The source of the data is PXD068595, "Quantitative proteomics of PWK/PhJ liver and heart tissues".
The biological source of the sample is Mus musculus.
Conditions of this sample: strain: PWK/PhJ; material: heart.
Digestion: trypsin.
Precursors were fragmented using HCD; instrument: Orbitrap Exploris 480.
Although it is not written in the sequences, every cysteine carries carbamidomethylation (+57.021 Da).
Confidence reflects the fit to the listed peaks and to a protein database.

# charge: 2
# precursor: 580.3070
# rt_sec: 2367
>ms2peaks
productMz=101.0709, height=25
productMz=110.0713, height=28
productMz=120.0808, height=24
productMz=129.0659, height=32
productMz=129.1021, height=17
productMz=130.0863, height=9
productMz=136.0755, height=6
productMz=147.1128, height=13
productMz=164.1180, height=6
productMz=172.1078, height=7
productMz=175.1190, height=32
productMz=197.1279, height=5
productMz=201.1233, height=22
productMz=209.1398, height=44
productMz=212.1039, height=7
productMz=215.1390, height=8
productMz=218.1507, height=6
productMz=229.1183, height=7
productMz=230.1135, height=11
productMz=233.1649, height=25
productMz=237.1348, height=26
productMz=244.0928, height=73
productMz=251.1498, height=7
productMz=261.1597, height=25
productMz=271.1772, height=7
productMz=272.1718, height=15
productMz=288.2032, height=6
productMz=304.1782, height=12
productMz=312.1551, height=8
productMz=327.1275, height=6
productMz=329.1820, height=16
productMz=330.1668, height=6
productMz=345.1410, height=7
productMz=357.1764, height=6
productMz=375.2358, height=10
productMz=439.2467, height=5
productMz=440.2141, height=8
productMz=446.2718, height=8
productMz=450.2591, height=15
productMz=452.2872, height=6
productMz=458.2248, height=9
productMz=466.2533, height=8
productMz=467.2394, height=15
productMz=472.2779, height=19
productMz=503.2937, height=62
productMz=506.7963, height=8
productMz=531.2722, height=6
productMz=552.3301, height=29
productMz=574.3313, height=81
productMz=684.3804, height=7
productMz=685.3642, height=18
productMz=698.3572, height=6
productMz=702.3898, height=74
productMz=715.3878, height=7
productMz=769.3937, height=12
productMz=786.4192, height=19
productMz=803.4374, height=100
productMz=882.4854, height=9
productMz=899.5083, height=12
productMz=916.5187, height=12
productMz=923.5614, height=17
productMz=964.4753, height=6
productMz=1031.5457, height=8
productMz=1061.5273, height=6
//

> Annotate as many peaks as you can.
175.1190: y1+; 288.2032: y2+; 375.2358: y3+; 446.2718: y4+; 503.2937: y5+; 574.3313: y6+; 702.3898: y7+; 803.4374: y8+; 916.5187: y9+; 1031.5457: y10+; 129.0659: b2+; 244.0928: b3+; 357.1764: b4+; 458.2248: b5+; 271.1772: y2-NH3+; 684.3804: y7-H2O+; 685.3642: y7-NH3+; 440.2141: b5-H2O+; 101.0709: a2+; 329.1820: a4+; 197.1279: int LT-H2O; 201.1233: int SL; 212.1039: int TQ-H2O; 215.1390: int LT; 229.1183: int DL; 230.1135: int TQ; 312.1551: int DLT-H2O; 330.1668: int DLT

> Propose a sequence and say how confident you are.
GADLTQAGASLR - 99%

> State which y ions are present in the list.
y1, y2, y3, y4, y5, y6, y7, y8, y9 and y10.

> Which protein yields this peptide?
Myosin light chain kinase 3 (Mylk3, Q3UIZ8), residues 218 to 229.

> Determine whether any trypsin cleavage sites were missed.
No missed sites.

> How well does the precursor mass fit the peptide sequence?
Using the theoretical m/z of 580.3069, one obtains an error of +0.1 ppm.